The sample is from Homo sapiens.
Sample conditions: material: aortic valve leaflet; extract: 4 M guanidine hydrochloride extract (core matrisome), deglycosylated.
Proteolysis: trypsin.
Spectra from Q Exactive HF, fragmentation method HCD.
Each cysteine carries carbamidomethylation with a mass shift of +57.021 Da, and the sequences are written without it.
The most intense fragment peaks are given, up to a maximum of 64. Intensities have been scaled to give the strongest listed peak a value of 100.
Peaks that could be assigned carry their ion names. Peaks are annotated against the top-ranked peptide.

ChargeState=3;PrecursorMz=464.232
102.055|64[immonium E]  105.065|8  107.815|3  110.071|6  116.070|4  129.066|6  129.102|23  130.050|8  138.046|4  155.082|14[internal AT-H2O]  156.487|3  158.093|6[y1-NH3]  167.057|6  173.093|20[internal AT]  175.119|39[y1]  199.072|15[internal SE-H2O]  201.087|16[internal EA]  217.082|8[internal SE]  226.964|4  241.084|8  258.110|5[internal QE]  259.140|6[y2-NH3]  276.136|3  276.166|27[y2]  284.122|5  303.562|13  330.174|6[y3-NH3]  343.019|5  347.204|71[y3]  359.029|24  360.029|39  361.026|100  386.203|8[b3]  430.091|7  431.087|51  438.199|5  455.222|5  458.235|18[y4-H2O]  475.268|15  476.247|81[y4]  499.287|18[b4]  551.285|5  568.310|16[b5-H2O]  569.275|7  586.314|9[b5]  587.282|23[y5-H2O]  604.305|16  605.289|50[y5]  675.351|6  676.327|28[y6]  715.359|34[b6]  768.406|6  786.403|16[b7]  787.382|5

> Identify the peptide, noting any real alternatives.
  KQELSEAEQ[Deamidated]ATR (confident, 99%)

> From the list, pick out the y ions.
y1, y2, y3, y4, y5 and y6.

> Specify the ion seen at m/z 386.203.
m/z 386.203: b3, the first 3 residues (KQE), charge 1+.

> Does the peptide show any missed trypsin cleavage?
The peptide has 1, after K1.